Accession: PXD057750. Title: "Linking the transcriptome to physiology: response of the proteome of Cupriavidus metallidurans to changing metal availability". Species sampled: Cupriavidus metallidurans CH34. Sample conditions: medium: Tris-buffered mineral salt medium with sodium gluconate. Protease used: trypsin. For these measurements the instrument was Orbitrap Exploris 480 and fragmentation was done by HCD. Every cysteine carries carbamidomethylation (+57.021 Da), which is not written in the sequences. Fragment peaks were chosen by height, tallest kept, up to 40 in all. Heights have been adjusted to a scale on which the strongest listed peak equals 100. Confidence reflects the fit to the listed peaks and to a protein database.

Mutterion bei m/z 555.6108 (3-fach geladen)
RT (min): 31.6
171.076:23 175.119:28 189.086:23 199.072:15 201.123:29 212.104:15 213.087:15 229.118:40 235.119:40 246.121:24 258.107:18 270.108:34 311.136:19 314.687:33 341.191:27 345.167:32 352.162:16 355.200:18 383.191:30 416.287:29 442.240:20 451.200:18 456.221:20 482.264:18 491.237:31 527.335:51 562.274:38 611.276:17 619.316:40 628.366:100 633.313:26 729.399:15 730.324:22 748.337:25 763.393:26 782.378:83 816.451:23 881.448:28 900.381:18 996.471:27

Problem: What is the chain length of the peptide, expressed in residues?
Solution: 16 amino acid residues.

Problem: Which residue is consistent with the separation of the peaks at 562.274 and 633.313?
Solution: The difference is 71.039, which corresponds to alanine (A), residue mass 71.037.

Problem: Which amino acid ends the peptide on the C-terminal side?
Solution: Residue: lysine (K).

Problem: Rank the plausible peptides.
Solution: HPQQAADTSTPDGLVK (99%)

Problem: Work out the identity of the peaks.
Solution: 235.12 = b2, 246.12 = b4^2, 258.11 = internal-AAD, 270.11 = internal-PDG, 314.69 = y6^2, 345.17 = b3-H2O, 383.19 = internal-PDGL, 416.29 = y4, 482.26 = internal-PDGLV, 491.24 = b4, 562.27 = b5, 611.28 = internal-PQQAAD, 628.37 = y6, 633.31 = b6, 730.32 = b7-H2O, 748.34 = b7, 816.45 = y8

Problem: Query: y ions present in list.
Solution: y4, y6 and y8.

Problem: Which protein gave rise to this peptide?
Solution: ABC-type transporter, auxilary periplasmic component involved in toluene tolerance (ttg2D, Q1LI99), residues 20 to 35.